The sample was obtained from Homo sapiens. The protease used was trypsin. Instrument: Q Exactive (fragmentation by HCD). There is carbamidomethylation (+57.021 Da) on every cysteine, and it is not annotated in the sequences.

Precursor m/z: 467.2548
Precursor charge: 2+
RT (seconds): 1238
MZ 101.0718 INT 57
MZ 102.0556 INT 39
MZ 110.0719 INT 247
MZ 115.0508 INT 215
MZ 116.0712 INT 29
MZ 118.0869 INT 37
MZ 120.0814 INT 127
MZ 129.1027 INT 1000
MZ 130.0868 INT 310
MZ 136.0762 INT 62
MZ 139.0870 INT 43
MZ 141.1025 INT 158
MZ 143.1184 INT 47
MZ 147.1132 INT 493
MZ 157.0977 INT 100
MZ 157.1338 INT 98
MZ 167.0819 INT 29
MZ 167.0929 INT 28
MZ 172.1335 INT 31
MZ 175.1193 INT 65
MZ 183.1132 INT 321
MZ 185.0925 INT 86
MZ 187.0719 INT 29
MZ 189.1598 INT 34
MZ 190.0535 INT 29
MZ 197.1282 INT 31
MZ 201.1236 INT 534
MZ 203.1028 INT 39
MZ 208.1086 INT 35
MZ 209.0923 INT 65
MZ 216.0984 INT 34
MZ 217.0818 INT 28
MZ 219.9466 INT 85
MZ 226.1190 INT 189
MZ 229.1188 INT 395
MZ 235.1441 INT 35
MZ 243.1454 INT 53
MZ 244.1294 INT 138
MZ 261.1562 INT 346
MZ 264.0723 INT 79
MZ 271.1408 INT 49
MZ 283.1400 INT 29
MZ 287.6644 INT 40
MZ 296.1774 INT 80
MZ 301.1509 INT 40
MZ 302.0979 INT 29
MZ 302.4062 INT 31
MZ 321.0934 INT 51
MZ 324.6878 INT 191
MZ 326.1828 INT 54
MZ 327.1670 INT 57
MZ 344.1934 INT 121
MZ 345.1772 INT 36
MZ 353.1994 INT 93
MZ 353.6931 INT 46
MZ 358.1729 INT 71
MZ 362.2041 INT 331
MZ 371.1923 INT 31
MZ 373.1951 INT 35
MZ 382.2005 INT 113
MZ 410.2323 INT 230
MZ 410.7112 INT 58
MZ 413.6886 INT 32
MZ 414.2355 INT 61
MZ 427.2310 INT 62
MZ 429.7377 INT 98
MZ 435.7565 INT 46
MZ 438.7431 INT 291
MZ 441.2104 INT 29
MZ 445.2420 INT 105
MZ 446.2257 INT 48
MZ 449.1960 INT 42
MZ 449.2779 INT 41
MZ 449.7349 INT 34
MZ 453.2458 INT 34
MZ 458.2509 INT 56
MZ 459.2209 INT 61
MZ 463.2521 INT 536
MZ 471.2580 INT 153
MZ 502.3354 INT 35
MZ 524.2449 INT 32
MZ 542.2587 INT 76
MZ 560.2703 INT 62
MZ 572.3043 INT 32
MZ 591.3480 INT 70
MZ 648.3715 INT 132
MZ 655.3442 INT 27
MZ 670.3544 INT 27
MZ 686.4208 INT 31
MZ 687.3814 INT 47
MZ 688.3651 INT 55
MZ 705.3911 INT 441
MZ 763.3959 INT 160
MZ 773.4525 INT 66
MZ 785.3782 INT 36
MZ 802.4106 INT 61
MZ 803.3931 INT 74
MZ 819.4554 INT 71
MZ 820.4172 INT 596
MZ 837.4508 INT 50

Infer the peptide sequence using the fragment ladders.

The neutral mass is 932.495 Da for the 2+ precursor at m/z 467.2548.

Series: y; read from: C-terminus; start: water plus a proton (19.018):
y1 147.1132: +128.0954 = K
y2 261.1562: +114.0430 = N
y3 362.2041: +101.0479 = T
y4 463.2521: +101.0480 = T
y(n) 705.3911: +242.1390 = a gap (could be E + L/I, or K + N, in either order)
y(n) 820.4172: +115.0261 = D
The gap from the last y ion to the whole peptide (MH+) is 113.09, which corresponds to L/I

b series, reading in from the N-terminus, initial value a proton (1.007):
b2 229.1188: +228.1115 = a gap (could be D + L/I, or E + V, or M + P, in either order)
b(n) 471.2580: +242.1392 = a gap (could be E + L/I, or K + N, in either order)
b(n) 572.3043: +101.0463 = T
MH+ - H2O - last b ion: 343.19 = residues not identified by this step

Result: LD<242.1392>TTNK, incomplete where a mass is shown. L = Leu or Ile.

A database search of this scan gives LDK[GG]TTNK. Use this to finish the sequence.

- K[GG]: calculated 242.138, observed 242.1392
Whole peptide: calculated 932.493 Da, measured 932.495.

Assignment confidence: confident, 99%
Annotated peaks: y1+ = 147.11, y2+ = 261.16, y3+ = 362.20, y4+ = 463.25, y5+ = 705.39, y5++ = 353.20, y6+ = 820.42, y6++ = 410.71, b2+ = 229.12, b3+ = 471.26, b4+ = 572.30, y1-H2O+ = 129.10, y1-NH3+ = 130.09, y2-H2O+ = 243.15, y2-NH3+ = 244.13, y3-H2O+ = 344.19, y3-NH3+ = 345.18, y4-H2O+ = 445.24, y4-NH3+ = 446.23, y5-H2O+ = 687.38, y5-NH3+ = 688.37, y6-H2O+ = 802.41, y6-NH3+ = 803.39, b3-H2O+ = 453.25, b5-H2O+ = 655.34, a2+ = 201.12, precursor-H2O++ = 458.25, internal TT-H2O = 185.09, internal TT = 203.10, internal TN = 216.10, internal DK[GG] = 358.17, internal DK[GG]T-H2O = 441.21, internal DK[GG]T = 459.22, internal DK[GG]TT = 560.27